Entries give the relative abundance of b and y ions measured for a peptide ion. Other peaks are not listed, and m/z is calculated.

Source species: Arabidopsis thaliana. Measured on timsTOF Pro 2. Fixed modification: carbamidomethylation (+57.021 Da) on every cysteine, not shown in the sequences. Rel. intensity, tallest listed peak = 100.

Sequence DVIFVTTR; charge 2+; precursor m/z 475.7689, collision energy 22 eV
328.187 36 b3
377.214 38 y3
476.283 38 y4
574.324 21 b5
623.351 100 y5
736.435 62 y6

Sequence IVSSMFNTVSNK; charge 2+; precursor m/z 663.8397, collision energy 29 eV
300.192 36 b3
348.188 31 y3
447.256 24 y4
548.304 37 y5
662.347 13 y6
665.333 60 b6
809.415 26 y7
940.456 13 y8
979.492 32 b9
1027.488 8 y9
1114.520 100 y10
1213.588 20 y11

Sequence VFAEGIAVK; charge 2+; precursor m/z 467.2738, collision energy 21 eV
247.144 54 b2
317.218 43 y3
487.324 46 y5
616.366 60 y6
617.329 30 b6
687.404 100 y7
834.472 40 y8

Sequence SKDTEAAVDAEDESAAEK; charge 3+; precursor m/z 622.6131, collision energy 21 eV
347.193 54 y3
352.167 15 b7++
401.701 100 b8++
418.230 55 y4
432.209 68 b4
459.214 87 b9++
475.209 33 y9++
494.733 74 b10++
505.262 68 y5
559.254 32 b11++
561.251 52 b5
616.768 61 b12++
634.304 47 y6
703.326 90 b7
749.331 32 y7
802.394 54 b8
878.374 39 y8
949.411 24 y9
988.458 48 b10
1064.438 52 y10

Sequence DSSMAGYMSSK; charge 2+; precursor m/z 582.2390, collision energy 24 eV
290.098 100 b3
452.217 66 y4
492.176 74 b5
615.281 36 y5
672.302 63 y6
712.261 20 b7
743.339 93 y7
874.380 54 y8
961.412 38 y9

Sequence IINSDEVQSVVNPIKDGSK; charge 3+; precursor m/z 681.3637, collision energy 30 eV
324.190 63 y6++
341.218 53 b3
406.193 35 y4
744.425 45 y7
750.407 62 y14++
851.436 100 y16++
908.458 78 y17++
957.536 22 y9
965.000 63 y18++
1143.637 15 y11
1271.695 70 y12

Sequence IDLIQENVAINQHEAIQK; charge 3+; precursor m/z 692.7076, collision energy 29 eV
342.202 87 b3
455.286 64 b4
576.312 55 y10++
811.418 56 y14++
867.960 8 y15++
924.502 56 y16++
925.499 94 b8
967.496 100 y8
982.016 62 y17++
1151.617 21 y10

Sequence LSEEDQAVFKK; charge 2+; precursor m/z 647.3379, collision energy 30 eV
459.209 50 b4
521.345 96 y4
720.440 40 y6
773.331 46 b7
835.467 43 y7
964.510 100 y8
1019.468 44 b9
1093.552 93 y9
1180.584 80 y10

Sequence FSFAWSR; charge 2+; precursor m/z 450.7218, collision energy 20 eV
235.108 58 b2
448.230 58 y3
519.267 52 y4
666.336 100 y5
726.325 24 b6
753.368 57 y6

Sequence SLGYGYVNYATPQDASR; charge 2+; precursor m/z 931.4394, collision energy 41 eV
258.145 100 b3
478.230 84 b5
673.326 57 y6
774.374 21 y7
845.411 51 y8
854.404 98 b8
1008.474 27 y9
1017.468 59 b9
1088.505 11 b10
1122.517 37 y10
1189.552 29 b11
1221.586 52 y11
1384.649 48 y12
1441.671 49 y13

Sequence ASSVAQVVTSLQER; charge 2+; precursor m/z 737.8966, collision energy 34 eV
345.177 75 b4
416.214 50 b5
544.273 51 b6
545.304 86 y4
632.336 82 y5
643.341 48 b7
733.384 7 y6
742.409 29 b8
832.452 59 y7
843.457 100 b9
931.521 58 y8
1059.579 16 y9
1130.616 73 y10
1229.685 27 y11

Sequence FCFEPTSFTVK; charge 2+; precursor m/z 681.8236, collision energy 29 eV
308.106 86 b2
455.175 45 b3
584.217 47 b4
682.377 76 y6
779.430 100 y7
908.472 50 y8
1055.541 70 y9